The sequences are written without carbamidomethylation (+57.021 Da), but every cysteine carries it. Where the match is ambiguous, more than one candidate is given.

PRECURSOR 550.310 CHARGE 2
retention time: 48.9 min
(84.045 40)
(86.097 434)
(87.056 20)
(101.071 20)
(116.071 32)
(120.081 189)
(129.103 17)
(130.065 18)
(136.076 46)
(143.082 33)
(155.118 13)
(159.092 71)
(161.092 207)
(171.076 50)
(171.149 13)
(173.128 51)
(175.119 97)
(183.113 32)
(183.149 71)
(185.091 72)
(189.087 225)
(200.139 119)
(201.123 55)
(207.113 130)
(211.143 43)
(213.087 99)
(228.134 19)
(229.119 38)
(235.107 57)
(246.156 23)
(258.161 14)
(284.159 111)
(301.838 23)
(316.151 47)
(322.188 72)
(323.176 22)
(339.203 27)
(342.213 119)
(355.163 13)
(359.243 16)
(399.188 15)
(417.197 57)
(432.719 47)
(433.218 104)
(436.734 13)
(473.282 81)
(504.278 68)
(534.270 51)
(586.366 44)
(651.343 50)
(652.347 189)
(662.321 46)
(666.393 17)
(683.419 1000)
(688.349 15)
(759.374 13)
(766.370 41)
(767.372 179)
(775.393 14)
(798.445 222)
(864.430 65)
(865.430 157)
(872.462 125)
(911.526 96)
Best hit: TSLDPINLAR [near certain]
Formula: C47H82N14O16
Theoretical neutral mass: 1098.6033 Da
Explained intensity: 63%
Backbone bonds with an ion: 8 of 9
Protein: O-methyltransferase C-terminal domain-containing protein (SMACR_04306, A0A8S8ZY49)
Protein positions: 176-185
Observed mass: 1098.605 Da
Order not shown by the fragments: T1-S2
Peak annotations: Imm-L/I at 86.097, Imm-N at 87.056, a2 at 161.092, b2-H2O at 171.076, SL-CO internal at 173.128, y1 at 175.119, SL-H2O internal at 183.113, PI-CO internal at 183.149, DP-CO internal at 185.091, b2 at 189.087, IN-CO internal at 200.139, SL internal at 201.123, PI internal at 211.143, DP internal at 213.087, IN internal at 228.134, LD internal at 229.119, y2 at 246.156, b3-H2O at 284.159, SLD internal at 316.151, y6++ at 342.213, y3 at 359.243, b4-H2O at 399.188, b4 at 417.197, y4 at 473.282, y5 at 586.366, y6-NH3 at 666.393, y6 at 683.419, y7 at 798.445, y8 at 911.526

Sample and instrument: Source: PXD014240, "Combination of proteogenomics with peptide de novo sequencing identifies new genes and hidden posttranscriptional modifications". Sample origin: Sordaria macrospora. The sample: strain: R19027 (wild type); genotype: wild type; genome: PRJNA391581; material: mycelium; time: 7 days; medium: BMM liquid medium; method: trypsin digestion, pH 8. Proteolysis: trypsin.